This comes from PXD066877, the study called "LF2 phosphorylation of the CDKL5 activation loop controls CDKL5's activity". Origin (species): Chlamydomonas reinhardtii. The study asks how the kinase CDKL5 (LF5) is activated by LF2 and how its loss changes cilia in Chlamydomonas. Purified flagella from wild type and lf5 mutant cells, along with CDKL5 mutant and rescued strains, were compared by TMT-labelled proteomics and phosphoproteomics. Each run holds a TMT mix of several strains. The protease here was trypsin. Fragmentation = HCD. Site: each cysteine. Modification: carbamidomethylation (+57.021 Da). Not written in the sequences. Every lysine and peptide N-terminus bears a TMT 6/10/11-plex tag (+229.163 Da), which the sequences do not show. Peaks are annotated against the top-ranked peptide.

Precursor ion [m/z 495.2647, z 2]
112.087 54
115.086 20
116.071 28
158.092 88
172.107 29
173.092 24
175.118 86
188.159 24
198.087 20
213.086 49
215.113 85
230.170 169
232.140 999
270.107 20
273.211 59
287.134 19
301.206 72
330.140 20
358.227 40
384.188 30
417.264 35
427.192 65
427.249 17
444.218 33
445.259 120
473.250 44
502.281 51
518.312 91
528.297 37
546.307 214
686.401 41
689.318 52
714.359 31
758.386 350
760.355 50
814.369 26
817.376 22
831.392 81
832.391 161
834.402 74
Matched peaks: 175.118 = y1, 232.140 = y2, 444.218 = y4, 689.318 = y7, 301.206 = b1, 358.227 = b2, 445.259 = b3, 546.307 = b4, 758.386 = b6, 158.092 = y1-NH3, 215.113 = y2-NH3, 330.140 = y3-NH3, 427.192 = y4-NH3, 427.249 = b3-H2O, 528.297 = b4-H2O, 273.211 = a1, 417.264 = a3, 518.312 = a4, 213.086 = internal-PD, 270.107 = internal-PDG, 112.087 = imm(R-NH3), 230.170 = whole tag
Best match: AGSTPDGR [very high, 99%]
Modifications: only the fixed ones
Elemental formula: C37[13C]4H69N12[15N]O15
Theoretical neutral mass: 988.5141 Da
Precursor error: +0.8 ppm
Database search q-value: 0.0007
Protein match: Uncharacterized protein (CHLRE_11g467582v5, A0A2K3D7C7)
Protein positions: 90-97
Observed mass: 988.515 Da
Order not shown by the fragments: P5-D6